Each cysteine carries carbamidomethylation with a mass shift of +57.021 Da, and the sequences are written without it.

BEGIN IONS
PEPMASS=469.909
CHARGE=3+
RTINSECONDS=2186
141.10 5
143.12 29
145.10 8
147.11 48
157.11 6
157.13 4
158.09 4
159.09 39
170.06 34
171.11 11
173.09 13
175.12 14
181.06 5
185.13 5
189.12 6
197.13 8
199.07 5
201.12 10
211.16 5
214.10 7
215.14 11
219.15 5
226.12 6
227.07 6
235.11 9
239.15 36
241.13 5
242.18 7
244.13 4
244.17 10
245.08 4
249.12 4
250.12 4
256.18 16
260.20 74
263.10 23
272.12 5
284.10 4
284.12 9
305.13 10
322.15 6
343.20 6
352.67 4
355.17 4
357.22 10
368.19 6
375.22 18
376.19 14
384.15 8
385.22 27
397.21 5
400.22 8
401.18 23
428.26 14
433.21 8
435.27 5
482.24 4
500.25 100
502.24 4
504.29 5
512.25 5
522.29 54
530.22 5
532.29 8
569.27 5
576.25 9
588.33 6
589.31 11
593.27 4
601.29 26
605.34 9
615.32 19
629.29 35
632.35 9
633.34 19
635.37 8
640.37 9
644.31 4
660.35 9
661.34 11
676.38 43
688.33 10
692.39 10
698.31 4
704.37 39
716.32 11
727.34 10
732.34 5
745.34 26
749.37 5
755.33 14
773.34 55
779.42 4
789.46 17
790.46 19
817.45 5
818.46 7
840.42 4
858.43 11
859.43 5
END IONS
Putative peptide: VREDESGIFDIK [99%]
Matched intensity: 49%; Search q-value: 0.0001; Protein match: Aspartate-semialdehyde dehydrogenase (MMYC01_207305, A0A175VYF7); Location: 269-280; Order taken from the database: V1-R2
Peak identities:
m/z 147.11: y1
m/z 260.20: y2
m/z 375.22: y3
m/z 522.29: y4
m/z 635.37: y5
m/z 692.39: y6
m/z 779.42: y7
m/z 512.25: y9 2+
m/z 256.18: b2
m/z 385.22: b3
m/z 500.25: b4
m/z 629.29: b5
m/z 716.32: b6
m/z 773.34: b7
m/z 242.18: y2-H2O
m/z 504.29: y4-H2O
m/z 239.15: b2-NH3
m/z 368.19: b3-NH3
m/z 482.24: b4-H2O
m/z 698.31: b6-H2O
m/z 755.33: b7-H2O
m/z 357.22: a3
m/z 601.29: a5
m/z 688.33: a6
m/z 745.34: a7
m/z 376.19: int IFD
m/z 401.18: int RED
m/z 433.21: int GIFD
m/z 530.22: int REDE

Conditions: This sample is of Madurella mycetomatis origin. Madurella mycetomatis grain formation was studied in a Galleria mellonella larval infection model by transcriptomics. Mycelia grown 7 days in iron-deplete medium, ground in liquid nitrogen, SDS lysis, FASP tryptic digest; 250 ng peptides on Dionex RSLCnano with Q Exactive, 2 h 13 min gradient, Top15 DDA; Proteome Discoverer search. The proteins had been digested by trypsin. Peptides were fragmented with HCD and the spectra were recorded on Q Exactive.